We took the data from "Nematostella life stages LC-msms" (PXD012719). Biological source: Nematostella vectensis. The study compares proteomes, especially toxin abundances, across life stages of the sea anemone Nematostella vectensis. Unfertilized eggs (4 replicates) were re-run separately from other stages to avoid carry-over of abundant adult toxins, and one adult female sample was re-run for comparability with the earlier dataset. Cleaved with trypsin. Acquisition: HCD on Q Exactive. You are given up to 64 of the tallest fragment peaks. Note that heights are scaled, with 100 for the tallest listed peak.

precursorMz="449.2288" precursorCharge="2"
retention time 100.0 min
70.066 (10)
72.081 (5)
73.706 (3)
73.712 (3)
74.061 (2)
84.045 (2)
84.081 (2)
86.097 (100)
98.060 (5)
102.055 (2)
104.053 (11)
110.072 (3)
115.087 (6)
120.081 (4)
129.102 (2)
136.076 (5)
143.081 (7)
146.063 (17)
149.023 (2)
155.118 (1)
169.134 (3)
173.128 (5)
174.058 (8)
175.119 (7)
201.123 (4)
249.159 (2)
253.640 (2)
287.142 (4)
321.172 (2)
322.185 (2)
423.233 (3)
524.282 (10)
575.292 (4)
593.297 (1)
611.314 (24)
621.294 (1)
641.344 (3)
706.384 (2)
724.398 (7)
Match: [+42.0106]-MLSTTFR (prob. 99%)
Modifications: acetylation on the N-terminus; Mass error: +0.5 ppm; Matched intensity: 74%; Backbone bonds with an ion: 6 of 6; Taxon: Nematostella vectensis
Marked peaks:
* 86.097 = immonium L/I
* 611.314 = y5
* 146.063 = a1
* 104.053 = immonium M
* 524.282 = y4
* 174.058 = b1
* 175.119 = y1
* 724.398 = y6
* 173.128 = internal-LS-CO
* 120.081 = immonium F
* 287.142 = b2
* 201.123 = internal-LS
* 423.233 = y3
* 253.640 = y4-H2O²⁺
* 322.185 = y2
* 74.061 = immonium T
* 706.384 = y6-H2O